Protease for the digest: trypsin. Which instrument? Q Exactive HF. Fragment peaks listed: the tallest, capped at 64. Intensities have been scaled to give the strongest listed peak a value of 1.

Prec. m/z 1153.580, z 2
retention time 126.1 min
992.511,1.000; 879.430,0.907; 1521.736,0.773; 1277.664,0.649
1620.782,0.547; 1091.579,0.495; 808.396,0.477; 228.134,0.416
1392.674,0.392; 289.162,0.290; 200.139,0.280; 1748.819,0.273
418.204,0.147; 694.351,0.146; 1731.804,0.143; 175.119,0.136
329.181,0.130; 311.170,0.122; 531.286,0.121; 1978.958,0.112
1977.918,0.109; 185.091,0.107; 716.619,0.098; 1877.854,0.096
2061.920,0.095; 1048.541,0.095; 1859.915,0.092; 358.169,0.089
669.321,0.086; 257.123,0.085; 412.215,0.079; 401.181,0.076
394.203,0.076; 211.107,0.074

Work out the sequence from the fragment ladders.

Neutral mass 2305.145 Da (precursor m/z 1153.580, 2+).

y ladder, read from the C-terminal end, beginning with water plus a proton (19.018):
y1 175.119: +156.101 = R
y2 289.162: +114.043 = N
y3 418.204: +129.042 = E
y4 531.286: +113.082 = L/I
y5 694.351: +163.065 = Y
y6 808.396: +114.045 = N
y7 879.430: +71.034 = A
y8 992.511: +113.081 = L/I
y9 1091.579: +99.068 = V
y10 1277.664: +186.085 = W
y11 1392.674: +115.010 = D
y12 1521.736: +129.062 = E
Delta (MH+ - last y): 784.42 = a gap, left open

b ladder from the N-terminus, baseline proton = 1.007:
b2 228.134: +227.127 = a gap, perhaps A + R, or L/I + N, or Q + V
b3 329.181: +101.047 = T

Given the precursor mass, the b ion at 329.181 and the y ion at 1521.736 break bonds that are 456.24 apart: a gap, left open

So far the sequence reads <gap 227.127>T<gap 456.24>EDWVLANYLENR, with masses in place of the unread parts. L stands for leucine or isoleucine, which have the same mass.

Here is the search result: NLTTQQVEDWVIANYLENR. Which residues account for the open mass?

227.127 = NL (calculated 227.127)
456.24 = TQQV (calculated 456.233)
Calculated mass 2305.134 Da; observed 2305.145 Da.

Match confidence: confident, 99%
Interpreted peaks:
- y1, 175.12
- a2, 200.14
- b2-NH3, 211.11
- b2, 228.13
- int(QQ), 257.12
- y2, 289.16
- b3-H2O, 311.17
- b3, 329.18
- int(TQQ), 358.17
- y3-NH3, 401.18
- b4-H2O, 412.22
- y3, 418.20
- y4, 531.29
- b6-NH3, 669.32
- y5, 694.35
- y6, 808.40
- y7, 879.43
- y8, 992.51
- y9, 1091.58
- y10, 1277.66
- y11, 1392.67
- y12, 1521.74
- y13, 1620.78
- y14-NH3, 1731.80
- y15-NH3, 1859.92